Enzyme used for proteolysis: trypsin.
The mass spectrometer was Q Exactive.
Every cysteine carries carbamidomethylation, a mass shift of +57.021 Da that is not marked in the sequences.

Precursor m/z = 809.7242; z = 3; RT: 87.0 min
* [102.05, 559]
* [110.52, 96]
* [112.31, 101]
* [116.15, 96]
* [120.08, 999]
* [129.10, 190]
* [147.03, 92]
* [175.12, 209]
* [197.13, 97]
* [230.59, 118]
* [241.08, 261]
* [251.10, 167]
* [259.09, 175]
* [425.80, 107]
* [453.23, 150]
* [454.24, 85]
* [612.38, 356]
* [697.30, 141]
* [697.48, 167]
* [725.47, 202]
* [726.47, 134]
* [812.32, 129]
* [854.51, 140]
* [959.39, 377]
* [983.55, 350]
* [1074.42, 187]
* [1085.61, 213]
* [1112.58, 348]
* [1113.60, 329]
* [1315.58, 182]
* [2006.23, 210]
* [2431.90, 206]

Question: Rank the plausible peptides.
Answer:
  RTGLLALEEEIQDFDDEFMR [0.99]

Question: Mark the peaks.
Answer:
  102.05 imm E
  120.08 imm F
  175.12 y1
  241.08 internal-EE-18
  259.09 internal-EE
  453.23 y3
  612.38 b6
  697.30 y5
  725.47 b7
  812.32 y6
  854.51 b8
  959.39 y7
  983.55 b9
  1074.42 y8
  1112.58 b10
  1315.58 y10

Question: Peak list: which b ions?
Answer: b6, b7, b8, b9 and b10.